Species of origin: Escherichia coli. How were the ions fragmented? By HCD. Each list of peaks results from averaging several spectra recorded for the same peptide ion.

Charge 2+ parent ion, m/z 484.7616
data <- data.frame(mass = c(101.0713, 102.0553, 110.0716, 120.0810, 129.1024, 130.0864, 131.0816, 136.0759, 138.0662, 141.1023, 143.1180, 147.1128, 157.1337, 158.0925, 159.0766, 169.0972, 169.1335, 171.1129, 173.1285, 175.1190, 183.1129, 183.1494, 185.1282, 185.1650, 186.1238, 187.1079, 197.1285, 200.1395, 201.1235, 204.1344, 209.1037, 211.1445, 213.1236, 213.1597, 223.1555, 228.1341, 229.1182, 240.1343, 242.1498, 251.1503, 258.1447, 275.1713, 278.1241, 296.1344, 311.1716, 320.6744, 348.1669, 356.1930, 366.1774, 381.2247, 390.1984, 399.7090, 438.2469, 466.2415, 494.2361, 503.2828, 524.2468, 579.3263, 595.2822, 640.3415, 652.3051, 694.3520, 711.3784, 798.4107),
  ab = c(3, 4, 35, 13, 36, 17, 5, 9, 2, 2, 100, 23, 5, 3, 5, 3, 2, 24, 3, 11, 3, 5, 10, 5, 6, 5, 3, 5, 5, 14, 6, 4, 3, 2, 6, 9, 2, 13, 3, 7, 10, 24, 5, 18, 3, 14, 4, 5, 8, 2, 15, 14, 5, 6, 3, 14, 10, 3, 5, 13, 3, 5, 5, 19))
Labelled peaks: 147.1128 (y1 +K), 204.1344 (y2 +G), 275.1713 (y3 +A), 390.1984 (y4 +D), 503.2828 (y5 +I), 640.3415 (y6 +H), 320.6744 (y6 2+), 711.3784 (y7 +A), 356.1930 (y7 2+), 798.4107 (y8 +S), 399.7090 (y8 2+), 171.1129 (b2 +GI), 258.1447 (b3 +S), 466.2415 (b5 +AH), 579.3263 (b6 +I), 694.3520 (b7 +D), 129.1024 (y1-H2O), 130.0864 (y1-NH3), 186.1238 (y2-H2O), 187.1079 (y2-NH3), 240.1343 (b3-H2O), 311.1716 (b4-H2O), 143.1180 (a2), 438.2469 (a5), 131.0816 (SA-CO internal), 159.0766 (SA internal), 173.1285 (IS-CO internal), 183.1129 (IS-H2O internal), 201.1235 (IS internal), 209.1037 (AH internal), 223.1555 (HI-CO internal), 229.1182 (ID internal), 251.1503 (HI internal), 278.1241 (SAH-H2O internal), 296.1344 (SAH internal), 366.1774 (HID internal), 110.0716 (Imm-H)
Candidate: GISAHIDAGK [0.99]
Modifications: none
Molecular formula: C41H69N13O14
Calculated mass: 967.5087 Da
Explained intensity: 79%
Bond coverage: 8 of 9
Source protein: Elongation factor G (fusA, P0A6M8)
Protein positions: 14-23
Residues whose order the peaks leave open: G1-I2